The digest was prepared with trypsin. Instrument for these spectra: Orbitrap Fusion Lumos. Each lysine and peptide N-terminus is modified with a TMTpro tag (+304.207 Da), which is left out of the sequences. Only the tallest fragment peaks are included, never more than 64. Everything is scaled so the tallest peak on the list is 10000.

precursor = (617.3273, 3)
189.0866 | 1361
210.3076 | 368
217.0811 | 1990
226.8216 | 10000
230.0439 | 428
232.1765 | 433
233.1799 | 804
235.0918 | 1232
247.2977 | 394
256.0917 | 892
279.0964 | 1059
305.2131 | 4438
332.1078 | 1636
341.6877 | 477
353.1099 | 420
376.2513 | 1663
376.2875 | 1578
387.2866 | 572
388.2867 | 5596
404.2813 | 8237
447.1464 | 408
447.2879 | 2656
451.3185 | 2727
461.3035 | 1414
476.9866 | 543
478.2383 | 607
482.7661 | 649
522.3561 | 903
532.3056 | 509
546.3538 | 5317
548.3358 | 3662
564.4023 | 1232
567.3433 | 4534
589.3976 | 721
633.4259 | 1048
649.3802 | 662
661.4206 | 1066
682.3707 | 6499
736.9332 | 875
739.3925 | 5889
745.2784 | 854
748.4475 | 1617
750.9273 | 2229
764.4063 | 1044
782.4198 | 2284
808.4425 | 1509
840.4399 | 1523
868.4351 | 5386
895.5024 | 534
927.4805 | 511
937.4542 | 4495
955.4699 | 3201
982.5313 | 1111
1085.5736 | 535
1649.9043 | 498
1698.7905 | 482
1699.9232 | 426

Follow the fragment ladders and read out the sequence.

With a charge of 3+, the precursor at m/z 617.3273 amounts to 1848.960 Da as a neutral molecule.

y series, C-terminal residue first, counted from water plus a proton (19.018):
y2 235.0918: +216.0740 = a gap that could be C + L/I, or D + T, or E + S
y4 782.4198: +547.3280 = a gap that could be D + K(+304.21)
y5 895.5024: +113.0826 = L/I
y6 982.5313: +87.0289 = S
From: last y ion; to: whole peptide (MH+); difference: 867.44 = residues left unassigned

b ladder, starting at 1.007 for a proton, read from the N-terminus:
b1 404.2813: +403.2740 = V with the terminal +304.21
b2 567.3433: +163.0620 = Y
b3 682.3707: +115.0274 = D
b4 739.3925: +57.0218 = G
b5 868.4351: +129.0426 = E
b6 955.4699: +87.0348 = S

The steps fix VYDGESL(547.3280 Da)(216.0740 Da), where a mass stands for residues that they leave open. L is written for L/I.

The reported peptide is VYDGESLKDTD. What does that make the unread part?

The gap of 547.3280 is K(+304.21)D, calculated 547.329.
The gap of 216.0740 is TD, calculated 216.075.
The whole peptide comes to 1848.960 Da, against 1848.960 measured.

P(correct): 0.99
Peak labels: 217.0811 = y2-H2O; 235.0918 = y2; 279.0964 = internal YD; 305.2131 = whole tag; 332.1078 = y3-H2O; 376.2875 = a1; 404.2813 = b1; 482.7661 = y6-H2O^2+; 548.3358 = internal KD; 567.3433 = b2; 633.4259 = internal SLK; 649.3802 = internal KDT; 661.4206 = internal LKD; 682.3707 = b3; 739.3925 = b4; 748.4475 = internal SLKD; 750.9273 = b8^2+; 764.4063 = y4-H2O; 782.4198 = y4; 808.4425 = b9^2+; 840.4399 = a5; 868.4351 = b5; 895.5024 = y5; 937.4542 = b6-H2O; 955.4699 = b6; 982.5313 = y6